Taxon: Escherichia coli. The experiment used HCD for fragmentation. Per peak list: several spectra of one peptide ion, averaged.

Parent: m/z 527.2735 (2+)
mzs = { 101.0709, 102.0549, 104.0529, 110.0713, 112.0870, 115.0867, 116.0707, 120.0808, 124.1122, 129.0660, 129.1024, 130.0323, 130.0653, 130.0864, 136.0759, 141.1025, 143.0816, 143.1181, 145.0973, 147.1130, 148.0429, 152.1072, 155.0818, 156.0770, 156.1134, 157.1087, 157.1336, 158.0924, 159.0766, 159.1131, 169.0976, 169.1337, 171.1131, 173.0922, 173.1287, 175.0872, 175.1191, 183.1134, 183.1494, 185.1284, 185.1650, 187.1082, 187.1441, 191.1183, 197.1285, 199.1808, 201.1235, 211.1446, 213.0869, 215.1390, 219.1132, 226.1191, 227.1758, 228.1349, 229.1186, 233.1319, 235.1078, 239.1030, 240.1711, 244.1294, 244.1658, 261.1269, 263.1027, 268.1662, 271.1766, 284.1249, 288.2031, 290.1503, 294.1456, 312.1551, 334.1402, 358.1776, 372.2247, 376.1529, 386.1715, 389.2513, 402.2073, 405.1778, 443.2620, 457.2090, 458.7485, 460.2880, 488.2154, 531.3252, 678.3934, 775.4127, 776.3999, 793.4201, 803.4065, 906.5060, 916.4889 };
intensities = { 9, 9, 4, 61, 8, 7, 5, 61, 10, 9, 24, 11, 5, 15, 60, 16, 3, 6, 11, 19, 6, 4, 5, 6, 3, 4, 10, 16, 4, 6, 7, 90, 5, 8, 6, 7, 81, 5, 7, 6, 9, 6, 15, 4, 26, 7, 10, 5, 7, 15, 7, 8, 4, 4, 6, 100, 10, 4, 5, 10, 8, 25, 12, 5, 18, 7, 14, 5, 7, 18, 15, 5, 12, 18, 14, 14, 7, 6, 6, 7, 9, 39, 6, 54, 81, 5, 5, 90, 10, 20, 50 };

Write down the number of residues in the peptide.
The peptide has 9 residues.

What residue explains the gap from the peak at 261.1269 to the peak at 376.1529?
A gap of 115.0260 fits aspartate (D), residue mass 115.0269.

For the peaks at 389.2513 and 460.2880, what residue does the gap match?
A difference of 71.0367 is observed; it matches alanine (A), residue mass 71.0371.

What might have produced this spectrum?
{"M[+15.9949]LDFAATLR": "99%"}

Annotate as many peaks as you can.
imm. M 104.0529, imm. R-NH3 112.0870, internal AA-CO 115.0867, imm. F 120.0808, internal AA 143.0816, internal AT-CO 145.0973, internal AT-H2O 155.0818, y_1-H2O 157.1087, y_1-NH3 158.0924, internal AT 173.0922, y_1 175.1191, internal TL-CO 187.1441, internal FA-CO 191.1183, b_2-CH4SO 197.1285, internal LD-CO 201.1235, internal TL 215.1390, internal FA 219.1132, internal AAT-H2O 226.1191, internal LD 229.1186, a_2 233.1319, internal DF-CO 235.1078, internal AAT 244.1294, b_2 261.1269, internal DF 263.1027, y_2-NH3 271.1766, y_2 288.2031, internal FAA 290.1503, b_3-CH4SO 312.1551, internal DFA 334.1402, y_3-NH3 372.2247, b_3 376.1529, y_3 389.2513, internal DFAA 405.1778, y_4-NH3 443.2620, y_4 460.2880, y_5 531.3252, y_6 678.3934, y_7-H2O 775.4127, y_7-NH3 776.3999, y_7 793.4201, y_8 906.5060